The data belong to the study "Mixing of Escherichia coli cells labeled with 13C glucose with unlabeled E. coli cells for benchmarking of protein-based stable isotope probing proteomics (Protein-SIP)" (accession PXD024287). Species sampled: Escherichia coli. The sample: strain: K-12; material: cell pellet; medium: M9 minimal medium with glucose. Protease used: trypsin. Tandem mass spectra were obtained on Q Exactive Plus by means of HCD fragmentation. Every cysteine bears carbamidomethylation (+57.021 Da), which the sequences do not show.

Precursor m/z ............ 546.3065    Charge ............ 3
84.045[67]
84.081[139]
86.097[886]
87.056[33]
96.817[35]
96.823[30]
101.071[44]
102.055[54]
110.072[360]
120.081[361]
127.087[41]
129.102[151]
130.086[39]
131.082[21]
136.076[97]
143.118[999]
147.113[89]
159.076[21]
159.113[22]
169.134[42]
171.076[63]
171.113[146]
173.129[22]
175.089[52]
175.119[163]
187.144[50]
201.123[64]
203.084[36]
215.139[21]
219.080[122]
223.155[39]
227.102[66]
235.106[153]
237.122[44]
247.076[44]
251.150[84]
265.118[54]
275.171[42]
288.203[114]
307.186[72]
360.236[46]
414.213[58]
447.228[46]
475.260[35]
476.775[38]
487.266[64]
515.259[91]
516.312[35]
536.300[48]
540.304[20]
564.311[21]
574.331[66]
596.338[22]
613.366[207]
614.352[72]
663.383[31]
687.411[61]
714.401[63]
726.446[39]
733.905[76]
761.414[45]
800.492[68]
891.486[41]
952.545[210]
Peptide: GLTYLHPEIPVEIR (99%)
Modifications: none
Calculated monoisotopic mass: 1635.8984 Da
Mass error: -0.5 ppm
Cleavages seen: 7 of 13
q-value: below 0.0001
Source protein: Glycogen debranching enzyme (glgX, Q8X6X8)
Protein's organism: Escherichia coli
Measured neutral mass: 1635.898 Da
Order taken from the database: G1-L2, T3-H6, P7-E8, V11-E12
Annotated peaks: {"84.05": "imm E-H2O", "86.10": "imm L/I", "102.06": "imm E", "110.07": "imm H", "136.08": "imm Y", "143.12": "a2", "171.11": "b2", "175.12": "y1", "187.14": "int. LT-CO", "215.14": "int. LT", "223.16": "int. LH-CO", "227.10": "int. PE", "237.12": "int. TY-CO", "251.15": "int. LH", "265.12": "int. TY", "288.20": "y2", "307.19": "y5++", "414.21": "int. YLH", "447.23": "b8-H2O++", "476.78": "y8++", "515.26": "int. TYLH", "516.31": "y4", "536.30": "y9-H2O++", "540.30": "prec-H2O+++", "596.34": "y5-NH3", "613.37": "y5", "726.45": "y6", "733.91": "y12++", "952.55": "y8"}